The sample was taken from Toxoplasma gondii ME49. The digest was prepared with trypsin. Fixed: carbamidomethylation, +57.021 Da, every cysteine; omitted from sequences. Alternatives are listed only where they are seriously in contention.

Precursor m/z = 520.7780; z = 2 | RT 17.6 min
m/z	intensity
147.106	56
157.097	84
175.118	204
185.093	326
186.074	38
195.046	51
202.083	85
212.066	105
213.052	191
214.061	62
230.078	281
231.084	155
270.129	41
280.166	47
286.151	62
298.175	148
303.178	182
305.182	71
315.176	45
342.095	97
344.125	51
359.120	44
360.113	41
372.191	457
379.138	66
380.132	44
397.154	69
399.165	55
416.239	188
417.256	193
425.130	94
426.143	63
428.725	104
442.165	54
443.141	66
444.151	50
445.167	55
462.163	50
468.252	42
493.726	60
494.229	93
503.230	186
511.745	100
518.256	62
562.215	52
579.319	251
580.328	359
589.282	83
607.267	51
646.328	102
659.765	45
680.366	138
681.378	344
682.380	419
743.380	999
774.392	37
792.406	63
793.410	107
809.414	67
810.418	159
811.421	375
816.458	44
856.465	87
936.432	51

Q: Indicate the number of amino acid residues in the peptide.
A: Residue count: 12.

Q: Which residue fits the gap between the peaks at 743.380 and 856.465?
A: The match is leucine or isoleucine (L/I): gap 113.085, residue mass 113.084.

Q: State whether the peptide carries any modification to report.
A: The answer is no.

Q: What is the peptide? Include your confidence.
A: SPLPGAGSAAGR (prob. 0.99)

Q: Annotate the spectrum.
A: 157.097: a2; 175.118: y1; 185.093: b2; 280.166: b3-H2O; 286.151: y3-NH3; 298.175: b3; 303.178: y3; 372.191: y9++; 468.252: y11-H2O++; 646.328: y8; 743.380: y9; 809.414: b10; 856.465: y10

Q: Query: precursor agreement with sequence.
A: Taking 520.7778 as the calculated m/z, the error equals +0.4 ppm.

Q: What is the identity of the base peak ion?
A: The peak at m/z 743.380 comes from y9, that is, the last 9 residues (PGAGSAAGR), charge 1+.

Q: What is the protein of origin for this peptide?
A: Uncharacterized protein (TGME49_214140, S8EW31), residues 639 to 650.